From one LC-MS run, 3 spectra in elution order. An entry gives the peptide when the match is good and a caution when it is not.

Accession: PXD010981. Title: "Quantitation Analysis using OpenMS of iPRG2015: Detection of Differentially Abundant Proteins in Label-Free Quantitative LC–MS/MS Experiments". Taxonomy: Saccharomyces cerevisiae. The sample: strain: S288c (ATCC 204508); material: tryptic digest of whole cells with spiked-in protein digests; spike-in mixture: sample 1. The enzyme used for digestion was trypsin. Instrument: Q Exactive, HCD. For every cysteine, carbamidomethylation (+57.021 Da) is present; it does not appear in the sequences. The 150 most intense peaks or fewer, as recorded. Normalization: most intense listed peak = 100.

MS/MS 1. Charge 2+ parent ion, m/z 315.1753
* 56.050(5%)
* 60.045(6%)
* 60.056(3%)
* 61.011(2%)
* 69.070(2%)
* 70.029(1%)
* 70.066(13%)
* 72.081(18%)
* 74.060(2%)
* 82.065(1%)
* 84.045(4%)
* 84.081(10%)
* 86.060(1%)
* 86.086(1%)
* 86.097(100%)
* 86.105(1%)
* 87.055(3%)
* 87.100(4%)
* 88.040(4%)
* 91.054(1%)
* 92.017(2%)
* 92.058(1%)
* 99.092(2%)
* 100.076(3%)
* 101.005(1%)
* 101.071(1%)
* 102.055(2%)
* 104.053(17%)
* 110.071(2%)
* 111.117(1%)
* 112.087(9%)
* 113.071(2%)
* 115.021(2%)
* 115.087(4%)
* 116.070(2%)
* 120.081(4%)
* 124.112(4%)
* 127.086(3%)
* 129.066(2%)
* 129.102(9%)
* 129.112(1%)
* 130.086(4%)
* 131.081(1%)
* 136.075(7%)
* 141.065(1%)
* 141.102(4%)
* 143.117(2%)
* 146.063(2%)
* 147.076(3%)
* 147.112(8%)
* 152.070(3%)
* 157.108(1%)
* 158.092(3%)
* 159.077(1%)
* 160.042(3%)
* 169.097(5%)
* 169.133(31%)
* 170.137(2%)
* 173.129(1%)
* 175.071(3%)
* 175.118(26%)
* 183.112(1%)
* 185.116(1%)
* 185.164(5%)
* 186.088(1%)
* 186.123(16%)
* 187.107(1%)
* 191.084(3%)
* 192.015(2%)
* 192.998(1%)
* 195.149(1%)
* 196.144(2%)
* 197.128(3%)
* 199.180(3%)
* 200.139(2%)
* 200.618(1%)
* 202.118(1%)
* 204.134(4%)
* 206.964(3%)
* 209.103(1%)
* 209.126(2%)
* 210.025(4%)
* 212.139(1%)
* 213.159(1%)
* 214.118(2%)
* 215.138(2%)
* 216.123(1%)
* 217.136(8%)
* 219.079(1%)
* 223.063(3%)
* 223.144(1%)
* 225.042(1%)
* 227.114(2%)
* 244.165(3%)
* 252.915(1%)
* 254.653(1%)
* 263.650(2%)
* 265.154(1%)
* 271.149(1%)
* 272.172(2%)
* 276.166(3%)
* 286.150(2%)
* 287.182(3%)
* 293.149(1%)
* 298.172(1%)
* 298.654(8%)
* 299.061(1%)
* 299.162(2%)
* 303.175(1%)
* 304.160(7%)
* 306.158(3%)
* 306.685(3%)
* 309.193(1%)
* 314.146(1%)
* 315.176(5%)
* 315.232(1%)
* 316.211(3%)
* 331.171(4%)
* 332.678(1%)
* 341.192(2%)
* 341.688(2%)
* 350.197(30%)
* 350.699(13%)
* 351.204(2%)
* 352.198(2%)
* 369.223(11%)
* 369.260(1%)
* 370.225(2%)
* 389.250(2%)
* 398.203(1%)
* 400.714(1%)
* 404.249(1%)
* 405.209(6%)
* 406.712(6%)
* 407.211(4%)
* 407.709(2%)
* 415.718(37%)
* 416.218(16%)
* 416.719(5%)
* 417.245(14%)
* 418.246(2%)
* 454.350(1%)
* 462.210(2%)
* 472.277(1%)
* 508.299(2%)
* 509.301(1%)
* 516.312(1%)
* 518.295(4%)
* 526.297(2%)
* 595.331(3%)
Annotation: none
Proposed peptide: no confident match

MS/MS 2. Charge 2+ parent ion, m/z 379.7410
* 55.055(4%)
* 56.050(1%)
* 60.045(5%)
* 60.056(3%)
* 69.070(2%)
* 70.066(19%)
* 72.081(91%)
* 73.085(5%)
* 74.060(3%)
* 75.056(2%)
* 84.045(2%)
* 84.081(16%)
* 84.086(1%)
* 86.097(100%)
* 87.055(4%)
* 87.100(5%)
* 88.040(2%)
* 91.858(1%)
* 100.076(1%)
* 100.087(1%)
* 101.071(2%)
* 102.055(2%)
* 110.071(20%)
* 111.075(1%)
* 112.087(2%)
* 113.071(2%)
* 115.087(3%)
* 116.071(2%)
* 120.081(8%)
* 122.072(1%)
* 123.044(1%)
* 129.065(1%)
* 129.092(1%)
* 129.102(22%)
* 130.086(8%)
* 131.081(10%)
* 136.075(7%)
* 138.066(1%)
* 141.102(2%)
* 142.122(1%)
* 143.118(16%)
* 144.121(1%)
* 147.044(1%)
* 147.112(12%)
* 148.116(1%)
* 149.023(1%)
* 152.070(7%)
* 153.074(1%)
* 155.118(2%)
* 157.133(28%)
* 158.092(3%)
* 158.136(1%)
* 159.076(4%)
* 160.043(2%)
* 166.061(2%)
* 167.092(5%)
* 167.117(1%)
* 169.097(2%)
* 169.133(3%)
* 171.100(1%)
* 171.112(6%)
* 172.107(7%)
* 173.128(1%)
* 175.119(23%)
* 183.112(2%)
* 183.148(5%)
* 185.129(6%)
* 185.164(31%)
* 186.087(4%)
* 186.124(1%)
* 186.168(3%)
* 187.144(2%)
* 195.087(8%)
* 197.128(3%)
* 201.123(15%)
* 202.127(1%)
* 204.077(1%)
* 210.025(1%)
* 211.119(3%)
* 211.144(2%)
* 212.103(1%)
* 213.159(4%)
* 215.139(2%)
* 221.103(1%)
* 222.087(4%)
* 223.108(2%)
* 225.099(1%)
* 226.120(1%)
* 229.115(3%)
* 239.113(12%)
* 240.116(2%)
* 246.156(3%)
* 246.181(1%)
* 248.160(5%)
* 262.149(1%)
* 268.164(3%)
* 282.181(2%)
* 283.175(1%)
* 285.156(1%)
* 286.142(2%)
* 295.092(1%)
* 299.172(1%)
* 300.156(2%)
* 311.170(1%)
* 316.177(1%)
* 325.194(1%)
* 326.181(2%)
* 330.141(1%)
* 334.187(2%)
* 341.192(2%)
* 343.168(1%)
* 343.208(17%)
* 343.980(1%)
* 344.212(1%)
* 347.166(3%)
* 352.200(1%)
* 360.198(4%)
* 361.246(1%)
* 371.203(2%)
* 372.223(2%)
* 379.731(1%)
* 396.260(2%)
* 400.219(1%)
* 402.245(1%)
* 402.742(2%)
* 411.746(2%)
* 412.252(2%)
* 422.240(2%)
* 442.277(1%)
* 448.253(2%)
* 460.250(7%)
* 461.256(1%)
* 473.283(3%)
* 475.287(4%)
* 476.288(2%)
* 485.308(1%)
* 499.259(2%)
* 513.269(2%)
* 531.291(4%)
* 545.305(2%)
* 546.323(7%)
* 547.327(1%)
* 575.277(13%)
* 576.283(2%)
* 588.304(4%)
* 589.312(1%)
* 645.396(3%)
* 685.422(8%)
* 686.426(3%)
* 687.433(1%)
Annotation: 147.112 is y(1), 248.160 is y(2), 361.246 is y(3), 475.287 is y(4), 546.323 is y(5), 645.396 is y(6), 213.159 is b(2), 129.102 is y(1)-H2O, 130.086 is y(1)-NH3, 185.164 is a(2), 285.156 is internal-VAN, 299.172 is internal-ANI, 400.219 is internal-ANIT, 72.081 is imm. V, 74.060 is imm. T, 84.081 is imm. K-NH3, 86.097 is imm. L/I, 87.055 is imm. N, 73.085 is imm. V isotope, 87.100 is imm. L/I isotope, 148.116 is y(1) isotope, 186.168 is a(2) isotope, 476.288 is y(4) isotope, 547.327 is y(5) isotope
Proposed peptide: LVANITK
Certainty: likely

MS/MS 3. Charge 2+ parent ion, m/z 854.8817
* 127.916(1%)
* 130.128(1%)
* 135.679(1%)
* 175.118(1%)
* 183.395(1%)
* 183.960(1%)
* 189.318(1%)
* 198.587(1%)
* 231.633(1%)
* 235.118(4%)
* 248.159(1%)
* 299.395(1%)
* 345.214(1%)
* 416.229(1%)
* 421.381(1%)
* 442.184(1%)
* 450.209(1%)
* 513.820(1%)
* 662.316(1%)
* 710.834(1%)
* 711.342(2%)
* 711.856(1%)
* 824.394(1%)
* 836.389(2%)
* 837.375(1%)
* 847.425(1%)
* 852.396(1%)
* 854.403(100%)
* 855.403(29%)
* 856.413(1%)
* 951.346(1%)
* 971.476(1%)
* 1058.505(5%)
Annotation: 248.159 is y(2), 345.214 is y(3), 971.476 is y(10), 1058.505 is y(11), 662.316 is y(13)++, 710.834 is y(14)++, 450.209 is internal-PHQS, 711.342 is y(14)++ isotope
Proposed peptide: [Acetyl]-MDPHQSPADNAASPTK
Certainty: very likely
Mods: acetylation on the N-terminus | Matched intensity: 8%